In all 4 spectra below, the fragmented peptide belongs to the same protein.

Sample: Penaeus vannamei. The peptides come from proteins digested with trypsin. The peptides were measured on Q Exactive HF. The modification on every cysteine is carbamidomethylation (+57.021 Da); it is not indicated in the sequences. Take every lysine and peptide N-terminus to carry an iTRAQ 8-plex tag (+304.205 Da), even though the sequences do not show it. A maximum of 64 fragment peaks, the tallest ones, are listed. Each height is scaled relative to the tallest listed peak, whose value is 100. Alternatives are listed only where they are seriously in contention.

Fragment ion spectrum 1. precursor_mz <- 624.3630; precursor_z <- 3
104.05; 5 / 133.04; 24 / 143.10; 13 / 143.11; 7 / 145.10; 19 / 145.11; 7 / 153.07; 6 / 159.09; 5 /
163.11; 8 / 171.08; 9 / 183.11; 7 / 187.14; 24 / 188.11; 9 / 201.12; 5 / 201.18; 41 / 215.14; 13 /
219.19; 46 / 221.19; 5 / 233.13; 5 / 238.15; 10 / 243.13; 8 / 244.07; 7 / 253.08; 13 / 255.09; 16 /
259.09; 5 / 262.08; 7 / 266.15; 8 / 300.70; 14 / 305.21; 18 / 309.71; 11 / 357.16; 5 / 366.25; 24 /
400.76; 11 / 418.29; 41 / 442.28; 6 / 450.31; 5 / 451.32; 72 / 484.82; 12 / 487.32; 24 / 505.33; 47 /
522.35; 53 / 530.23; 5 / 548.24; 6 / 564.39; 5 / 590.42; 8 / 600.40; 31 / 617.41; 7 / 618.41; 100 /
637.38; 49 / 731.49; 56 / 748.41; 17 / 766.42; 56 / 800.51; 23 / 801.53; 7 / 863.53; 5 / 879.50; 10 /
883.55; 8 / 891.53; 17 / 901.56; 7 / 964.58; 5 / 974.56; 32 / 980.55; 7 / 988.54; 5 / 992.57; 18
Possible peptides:
* LSILCTIEDAK (secure, 99%)
Matched peaks:
  618.41 b3+
  451.32 y1+
  731.49 b4+
  766.42 y4+
  522.35 y2+
  637.38 y3+
  505.33 b2+
  418.29 b1+
  974.56 b6-H2O+
  600.40 b3-H2O+
  487.32 b2-H2O+
  187.14 int TI-CO
  133.04 C(cam) immonium
  305.21 cleaved tag
  992.57 b6+
  891.53 b5+
  748.41 y4-H2O+
  215.14 int TI
  879.50 y5+
  243.13 int IE
  590.42 a3+
  262.08 int CT
  183.11 int SI-H2O
  244.07 int CT-H2O
  980.55 y6+
  201.12 int SI
  863.53 a5+
  964.58 a6+

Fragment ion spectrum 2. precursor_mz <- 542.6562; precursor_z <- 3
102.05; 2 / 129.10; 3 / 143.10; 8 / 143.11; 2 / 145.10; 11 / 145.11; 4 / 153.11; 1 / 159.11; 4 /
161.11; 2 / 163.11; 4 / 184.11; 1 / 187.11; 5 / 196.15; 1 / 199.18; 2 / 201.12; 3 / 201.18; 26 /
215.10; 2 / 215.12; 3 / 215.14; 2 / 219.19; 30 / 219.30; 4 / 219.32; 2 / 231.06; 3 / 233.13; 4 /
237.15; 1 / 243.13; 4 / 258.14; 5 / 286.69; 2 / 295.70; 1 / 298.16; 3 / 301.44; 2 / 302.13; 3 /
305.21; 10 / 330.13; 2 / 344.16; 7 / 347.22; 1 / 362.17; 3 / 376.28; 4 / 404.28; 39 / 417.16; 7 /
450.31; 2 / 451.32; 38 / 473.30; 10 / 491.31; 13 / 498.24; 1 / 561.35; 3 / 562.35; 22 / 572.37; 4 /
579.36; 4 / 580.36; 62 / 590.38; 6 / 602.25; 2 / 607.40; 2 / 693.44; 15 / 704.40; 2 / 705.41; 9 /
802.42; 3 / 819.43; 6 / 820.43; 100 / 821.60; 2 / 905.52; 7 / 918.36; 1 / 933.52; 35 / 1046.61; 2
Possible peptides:
* VSVDDLIEK (secure, 99%)
Matched peaks:
  820.43 b5+
  580.36 y2+
  404.28 b1+
  451.32 y1+
  933.52 b6+
  562.35 y2-H2O+
  693.44 y3+
  491.31 b2+
  305.21 cleaved tag
  473.30 b2-H2O+
  705.41 b4+
  417.16 int SVDD
  905.52 a6+
  590.38 b3+
  187.11 int SV
  376.28 a1+
  159.11 int SV-CO
  243.13 int IE
  572.37 b3-H2O+
  302.13 int SVD
  231.06 int DD
  802.42 b5-H2O+
  215.14 int IE-CO
  330.13 int VDD
  102.05 E immonium
  1046.61 b7+
  215.10 int VD
  347.22 y3++

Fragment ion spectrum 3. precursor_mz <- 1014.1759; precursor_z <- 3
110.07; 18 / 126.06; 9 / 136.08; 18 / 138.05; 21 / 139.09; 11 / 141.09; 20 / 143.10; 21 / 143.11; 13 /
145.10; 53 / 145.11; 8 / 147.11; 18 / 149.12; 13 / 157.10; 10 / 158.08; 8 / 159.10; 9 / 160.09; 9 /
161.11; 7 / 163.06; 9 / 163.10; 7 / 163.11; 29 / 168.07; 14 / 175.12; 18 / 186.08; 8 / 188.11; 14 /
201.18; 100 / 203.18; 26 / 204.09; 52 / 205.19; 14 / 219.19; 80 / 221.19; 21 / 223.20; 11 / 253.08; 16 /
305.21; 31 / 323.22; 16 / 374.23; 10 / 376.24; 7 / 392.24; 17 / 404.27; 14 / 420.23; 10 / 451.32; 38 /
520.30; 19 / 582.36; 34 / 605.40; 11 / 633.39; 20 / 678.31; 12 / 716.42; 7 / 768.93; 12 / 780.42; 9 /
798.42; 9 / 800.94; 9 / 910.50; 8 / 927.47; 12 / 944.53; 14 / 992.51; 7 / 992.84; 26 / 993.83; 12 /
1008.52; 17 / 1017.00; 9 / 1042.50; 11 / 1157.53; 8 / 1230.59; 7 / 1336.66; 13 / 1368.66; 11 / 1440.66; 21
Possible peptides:
* SQIM(+15.99)LDCKPWDDETDMK (secure, 99%)
Matched peaks:
  451.32 y1+
  582.36 y2+
  992.84 prec-CH4SO+++
  1440.66 y9+
  633.39 b3+
  520.30 b2+
  1008.52 b6+
  392.24 b1+
  944.53 b6-CH4SO+
  927.47 y5+
  1042.50 y6+
  605.40 a3+
  780.42 b4+
  800.94 b8++
  1017.00 y11++
  798.42 y4+
  1157.53 y7+
  716.42 b4-CH4SO+

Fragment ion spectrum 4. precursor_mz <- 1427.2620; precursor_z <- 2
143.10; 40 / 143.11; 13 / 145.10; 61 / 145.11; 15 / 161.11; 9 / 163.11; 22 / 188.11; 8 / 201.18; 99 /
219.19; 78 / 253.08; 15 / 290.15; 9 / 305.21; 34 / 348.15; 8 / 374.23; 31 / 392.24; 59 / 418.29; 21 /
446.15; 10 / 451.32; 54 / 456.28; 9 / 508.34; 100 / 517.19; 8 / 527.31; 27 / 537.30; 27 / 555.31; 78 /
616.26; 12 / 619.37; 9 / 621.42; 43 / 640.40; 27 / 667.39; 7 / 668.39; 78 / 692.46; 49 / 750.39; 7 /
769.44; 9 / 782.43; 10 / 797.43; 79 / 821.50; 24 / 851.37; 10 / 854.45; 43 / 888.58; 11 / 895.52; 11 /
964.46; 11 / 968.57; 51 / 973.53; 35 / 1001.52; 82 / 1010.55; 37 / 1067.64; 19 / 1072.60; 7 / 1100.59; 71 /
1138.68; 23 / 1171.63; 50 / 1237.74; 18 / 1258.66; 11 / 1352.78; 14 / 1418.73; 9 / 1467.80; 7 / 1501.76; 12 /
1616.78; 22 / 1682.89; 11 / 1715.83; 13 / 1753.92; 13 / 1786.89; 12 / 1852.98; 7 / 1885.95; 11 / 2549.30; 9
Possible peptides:
* SYIEGFVASQDDVAVFEALGK (secure, 99%)
Matched peaks:
  508.34 y2+
  1001.52 b6+
  797.43 b4+
  668.39 b3+
  555.31 b2+
  1100.59 b7+
  392.24 b1+
  451.32 y1+
  968.57 y6+
  1171.63 b8+
  692.46 y4+
  854.45 b5+
  621.42 y3+
  973.53 a6+
  305.21 cleaved tag
  537.30 b2-H2O+
  527.31 a2+
  640.40 a3+
  821.50 y5+
  1138.68 y8+
  1616.78 b12+
  1067.64 y7+
  1237.74 y9+
  1352.78 y10+
  1715.83 b13+
  1753.92 y14+
  1501.76 b11+
  1786.89 b14+
  1885.95 b15+
  1682.89 y13+
  1258.66 b9+
  446.15 int SQDD
  1418.73 prec-NH3++
  769.44 a4+
  348.15 int FEA
  1072.60 a7+
  1467.80 y11+
  1852.98 y15+

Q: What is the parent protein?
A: Elongation factor 1-beta (C7M84_016369, A0A3R7Q0U5).

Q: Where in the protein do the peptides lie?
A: SYIEGFVASQDDVAVFEALGK (24-44), SQIMLDCKPWDDETDMK (134-150), LSILCTIEDAK (181-191), VSVDDLIEK (192-200).

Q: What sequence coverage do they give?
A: The sequence coverage is 58 of 219 residues, equal to 26%.